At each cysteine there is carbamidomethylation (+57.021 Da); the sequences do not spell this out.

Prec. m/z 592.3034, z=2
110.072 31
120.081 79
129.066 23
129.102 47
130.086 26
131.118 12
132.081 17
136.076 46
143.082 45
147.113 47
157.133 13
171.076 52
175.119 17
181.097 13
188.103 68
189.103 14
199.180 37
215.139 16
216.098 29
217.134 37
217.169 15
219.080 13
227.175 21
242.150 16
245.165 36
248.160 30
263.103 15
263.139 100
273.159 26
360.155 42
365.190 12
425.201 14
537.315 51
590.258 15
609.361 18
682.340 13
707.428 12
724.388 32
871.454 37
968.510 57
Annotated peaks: immonium F (120.081) | a2 (188.103) | y8 (968.510) | y1-18 (129.102) | y1 (147.113) | int(PFD) (360.155) | y7 (871.454) | y6 (724.388) | y2 (248.160) | b2 (216.098) | y1-17 (130.086) | y5 (609.361)
What it could be:
* NTPFDFTLTK (prob. 0.99)
Theoretical neutral mass: 1182.5921 Da
Mass error: +0.1 ppm
Cleavages seen: 6 of 9
Measured neutral mass: 1182.592 Da
Stretches of unproven order: N1-T2, F6-L8

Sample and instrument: The study's record names Spodoptera frugiperda and Trichoplusia ni. Experimental condition: strain: Sf21; material: cells; extract: tryptic peptides, high pH reversed-phase prefractionated; method: MaxQuant Andromeda peak list, HCD FTMS. Proteins were subjected to digestion with trypsin. Fragments with a clear isotope pattern were recalculated as singly charged ions.